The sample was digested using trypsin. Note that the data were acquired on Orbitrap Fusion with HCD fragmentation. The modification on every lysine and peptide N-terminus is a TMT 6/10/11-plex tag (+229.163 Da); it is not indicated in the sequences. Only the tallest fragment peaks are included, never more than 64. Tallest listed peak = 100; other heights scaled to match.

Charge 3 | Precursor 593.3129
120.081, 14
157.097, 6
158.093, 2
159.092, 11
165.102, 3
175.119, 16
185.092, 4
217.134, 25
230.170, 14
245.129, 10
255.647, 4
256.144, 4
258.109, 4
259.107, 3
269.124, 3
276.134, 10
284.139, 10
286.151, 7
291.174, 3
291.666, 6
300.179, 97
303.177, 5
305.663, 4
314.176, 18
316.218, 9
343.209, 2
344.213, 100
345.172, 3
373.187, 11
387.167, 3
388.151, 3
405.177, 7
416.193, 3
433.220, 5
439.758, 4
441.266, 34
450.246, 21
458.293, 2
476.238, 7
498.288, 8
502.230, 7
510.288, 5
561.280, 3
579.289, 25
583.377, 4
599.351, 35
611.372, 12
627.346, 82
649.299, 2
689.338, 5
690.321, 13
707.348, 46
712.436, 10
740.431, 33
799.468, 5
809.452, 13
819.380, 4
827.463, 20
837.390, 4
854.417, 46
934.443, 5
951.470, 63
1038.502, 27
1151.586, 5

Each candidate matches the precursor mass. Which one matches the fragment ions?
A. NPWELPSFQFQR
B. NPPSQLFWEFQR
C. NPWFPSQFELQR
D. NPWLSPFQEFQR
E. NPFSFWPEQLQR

NPWLSPFQEFQR, listed as D. Matching the b and y ions to the spectrum gives 7 for A, 6 for B, 6 for C, 15 for D and 4 for E.

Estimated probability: 99%
Fragment assignments:
120.081	immonium F
157.097	SP-CO internal
158.093	y1-NH3
159.092	immonium W
175.119	y1
185.092	SP internal
217.134	PF-CO internal
230.170	cleaved tag
245.129	PF internal
256.144	PW-CO internal
258.109	QE internal
276.134	FQ internal
284.139	PW internal
286.151	y2-NH3
303.177	y2
316.218	a1
344.213	b1
345.172	y5-H2O²⁺
373.187	PFQ internal
387.167	FQE-H2O internal
405.177	FQE internal
433.220	y3-NH3
441.266	b2
450.246	y3
476.238	y7²⁺
502.230	PFQE internal
561.280	y4-H2O
579.289	y4
599.351	a3
627.346	b3
649.299	PFQEF internal
689.338	y5-H2O
690.321	y5-NH3
707.348	y5
712.436	a4
740.431	b4
799.468	a5
809.452	b5-H2O
827.463	b5
837.390	y6-NH3
854.417	y6
934.443	y7-NH3
951.470	y7
1038.502	y8
1151.586	y9